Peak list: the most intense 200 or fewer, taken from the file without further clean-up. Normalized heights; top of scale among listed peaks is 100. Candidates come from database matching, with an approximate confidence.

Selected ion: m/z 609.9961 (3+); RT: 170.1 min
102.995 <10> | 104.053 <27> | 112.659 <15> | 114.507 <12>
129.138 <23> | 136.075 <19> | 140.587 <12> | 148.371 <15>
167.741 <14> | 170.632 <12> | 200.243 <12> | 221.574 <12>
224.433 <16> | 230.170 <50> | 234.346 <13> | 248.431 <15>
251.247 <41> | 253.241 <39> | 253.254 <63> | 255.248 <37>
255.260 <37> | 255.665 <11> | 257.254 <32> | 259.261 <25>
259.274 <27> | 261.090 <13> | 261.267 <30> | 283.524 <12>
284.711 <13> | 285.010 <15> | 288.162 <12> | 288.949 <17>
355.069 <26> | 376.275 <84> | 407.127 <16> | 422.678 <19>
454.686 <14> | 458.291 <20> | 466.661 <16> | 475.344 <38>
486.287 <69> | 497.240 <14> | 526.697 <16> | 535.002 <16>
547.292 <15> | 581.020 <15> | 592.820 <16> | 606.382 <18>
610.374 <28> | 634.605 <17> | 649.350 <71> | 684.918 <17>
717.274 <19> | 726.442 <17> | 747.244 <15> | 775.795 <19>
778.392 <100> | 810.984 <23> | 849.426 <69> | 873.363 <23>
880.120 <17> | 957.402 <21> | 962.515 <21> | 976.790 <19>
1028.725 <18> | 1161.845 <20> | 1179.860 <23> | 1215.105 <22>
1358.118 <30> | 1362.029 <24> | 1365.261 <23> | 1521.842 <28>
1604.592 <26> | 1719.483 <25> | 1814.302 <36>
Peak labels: y_1 at 376.275, y_2 at 475.344, y_3 at 606.382, b_3 at 486.287, b_4 at 649.350, b_5 at 778.392, b_6 at 849.426, b_7 at 962.515, a_3 at 458.291, imm M at 104.053, imm Y at 136.075, tag ion at 230.170, reporter ion at 129.138
Best candidate: [TMT6plex]-NAAYEALMEMVK[TMT6plex], probability 99%
Modifications: a TMT 6/10/11-plex tag on the N-terminus and a TMT 6/10/11-plex tag on K12
Calculated monoisotopic mass: 1826.9676 Da
Share of listed intensity explained: 32%
Backbone bonds with an ion: 8 of 11
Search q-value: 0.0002
Protein match: Importin N-terminal domain-containing protein (MGAL_10B008018, A0A8B6EVV6)
Protein positions: 642-653
Measured neutral mass: 1826.966 Da
Order not fixed by the main ion series: N1-A3, M8-E9

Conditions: The sample material stems from Mytilus galloprovincialis. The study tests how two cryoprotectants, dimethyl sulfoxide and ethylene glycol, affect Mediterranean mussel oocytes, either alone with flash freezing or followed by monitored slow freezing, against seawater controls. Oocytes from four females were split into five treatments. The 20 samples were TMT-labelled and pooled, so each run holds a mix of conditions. Conditions of this sample: material: oocytes; multiplexed conditions: seawater control, DMSO 1.5 M, ethylene glycol 1.5 M, each cryoprotectant with flash freezing or monitored slow freezing; fraction: 6. Digestion was done with trypsin. The data come from LTQ Orbitrap Elite.